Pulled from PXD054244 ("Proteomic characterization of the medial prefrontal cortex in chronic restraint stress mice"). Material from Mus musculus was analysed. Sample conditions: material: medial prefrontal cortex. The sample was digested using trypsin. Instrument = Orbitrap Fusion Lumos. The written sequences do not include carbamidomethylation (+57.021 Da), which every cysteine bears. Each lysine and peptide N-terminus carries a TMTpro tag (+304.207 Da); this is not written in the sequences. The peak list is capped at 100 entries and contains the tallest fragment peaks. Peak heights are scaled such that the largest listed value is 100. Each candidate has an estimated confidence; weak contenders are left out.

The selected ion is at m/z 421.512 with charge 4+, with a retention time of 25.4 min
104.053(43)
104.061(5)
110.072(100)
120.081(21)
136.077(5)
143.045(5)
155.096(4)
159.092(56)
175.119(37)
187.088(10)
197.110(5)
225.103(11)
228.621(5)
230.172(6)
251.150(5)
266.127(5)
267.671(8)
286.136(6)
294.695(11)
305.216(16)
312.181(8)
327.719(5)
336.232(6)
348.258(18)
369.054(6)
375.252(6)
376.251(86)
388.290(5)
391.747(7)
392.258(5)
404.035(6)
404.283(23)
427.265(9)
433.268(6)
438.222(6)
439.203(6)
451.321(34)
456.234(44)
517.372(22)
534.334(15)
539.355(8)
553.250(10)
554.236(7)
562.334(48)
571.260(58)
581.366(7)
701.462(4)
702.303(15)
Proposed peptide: VLHQAELHK, 99%
Formula: C64[13C]14H129N17[15N]4O19
Theoretical neutral mass: 1682.0125 Da
Explained intensity: 27%
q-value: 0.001
Source protein: PDZ domain-containing protein 2 (Pdzd2, E9Q1M1)
Location: 2648-2656
Precursor neutral mass: 1682.019 Da
Interpreted peaks: 110.072 -> H immonium | 294.695 -> y2++ | 305.216 -> cleaved tag | 327.719 -> b3++ | 391.747 -> b4++ | 404.283 -> b1 | 427.265 -> b5++ | 451.321 -> y1 | 517.372 -> b2 | 701.462 -> y3